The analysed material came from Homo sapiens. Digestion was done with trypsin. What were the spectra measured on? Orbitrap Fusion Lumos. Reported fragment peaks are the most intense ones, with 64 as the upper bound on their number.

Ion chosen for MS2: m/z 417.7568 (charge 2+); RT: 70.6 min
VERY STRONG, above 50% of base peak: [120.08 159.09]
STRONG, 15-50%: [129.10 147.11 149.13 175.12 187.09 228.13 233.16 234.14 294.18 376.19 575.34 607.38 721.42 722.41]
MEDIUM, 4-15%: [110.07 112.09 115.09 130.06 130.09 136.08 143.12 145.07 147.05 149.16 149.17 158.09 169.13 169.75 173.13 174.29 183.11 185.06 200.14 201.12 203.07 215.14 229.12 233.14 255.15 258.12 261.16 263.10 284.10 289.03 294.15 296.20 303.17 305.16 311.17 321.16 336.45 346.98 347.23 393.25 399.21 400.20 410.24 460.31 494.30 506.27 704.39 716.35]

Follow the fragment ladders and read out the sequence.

At charge 2+, a precursor m/z of 417.7568 gives a neutral mass of 833.499 Da.

From the C-terminus, the y series, with water plus one proton (19.018) as its origin:
y1 147.11: +128.09 = K
y2 294.18: +147.07 = F
y3 393.25: +99.07 = V
y4 494.30: +101.05 = T
y5 607.38: +113.08 = L/I
y6 721.42: +114.04 = N
End of the y ladder to MH+: 113.09 = L/I

Match: INLTVFK, calculated mass 833.501 Da. Caveat: nothing in these steps tells L from I.

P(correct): 0.99
What each peak is:
120.08 → Imm-F
129.10 → y1-H2O
130.09 → y1-NH3
147.11 → y1
200.14 → a2
228.13 → b2
294.18 → y2
393.25 → y3
494.30 → y4
607.38 → y5
704.39 → y6-NH3
721.42 → y6